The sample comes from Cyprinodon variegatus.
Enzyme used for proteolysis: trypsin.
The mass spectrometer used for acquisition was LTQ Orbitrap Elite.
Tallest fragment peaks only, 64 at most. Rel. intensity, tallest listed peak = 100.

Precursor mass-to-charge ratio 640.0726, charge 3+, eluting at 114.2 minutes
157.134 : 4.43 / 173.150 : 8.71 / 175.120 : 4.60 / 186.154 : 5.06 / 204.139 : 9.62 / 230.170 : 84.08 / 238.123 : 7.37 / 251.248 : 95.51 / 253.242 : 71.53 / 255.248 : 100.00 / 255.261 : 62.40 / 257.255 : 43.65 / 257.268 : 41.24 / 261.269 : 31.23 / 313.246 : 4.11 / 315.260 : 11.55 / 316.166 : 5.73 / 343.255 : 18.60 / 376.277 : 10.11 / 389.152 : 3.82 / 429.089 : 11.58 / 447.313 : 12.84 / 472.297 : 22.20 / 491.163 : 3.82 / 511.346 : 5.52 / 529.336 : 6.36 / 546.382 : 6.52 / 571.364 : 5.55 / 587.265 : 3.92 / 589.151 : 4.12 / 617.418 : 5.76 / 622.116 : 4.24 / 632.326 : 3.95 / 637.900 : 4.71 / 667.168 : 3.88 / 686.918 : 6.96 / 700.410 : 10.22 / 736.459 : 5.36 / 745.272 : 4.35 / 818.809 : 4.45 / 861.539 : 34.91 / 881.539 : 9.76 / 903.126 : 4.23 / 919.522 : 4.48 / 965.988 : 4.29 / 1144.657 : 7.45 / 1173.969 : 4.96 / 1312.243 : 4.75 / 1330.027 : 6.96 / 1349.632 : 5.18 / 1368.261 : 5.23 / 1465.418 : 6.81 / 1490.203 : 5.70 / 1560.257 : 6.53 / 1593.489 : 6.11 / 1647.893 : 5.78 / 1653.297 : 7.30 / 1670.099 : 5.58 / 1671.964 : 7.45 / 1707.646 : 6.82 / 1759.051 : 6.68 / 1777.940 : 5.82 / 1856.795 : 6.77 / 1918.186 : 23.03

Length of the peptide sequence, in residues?
Peptide length = 11 residues.

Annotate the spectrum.
230.170: tag ion; 315.260: a1; 343.255: b1; 376.277: y1; 447.313: y2; 472.297: b2; 529.336: b5^2; 546.382: y3; 571.364: b3; 617.418: y4; 686.918: b8^2; 700.410: b4; 736.459: b9^2; 861.539: y6

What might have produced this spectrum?
  [+229.1629]-IEVEK[+229.1629]PFAVAK[+229.1629] (99%)

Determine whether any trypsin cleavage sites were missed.
Zero missed sites.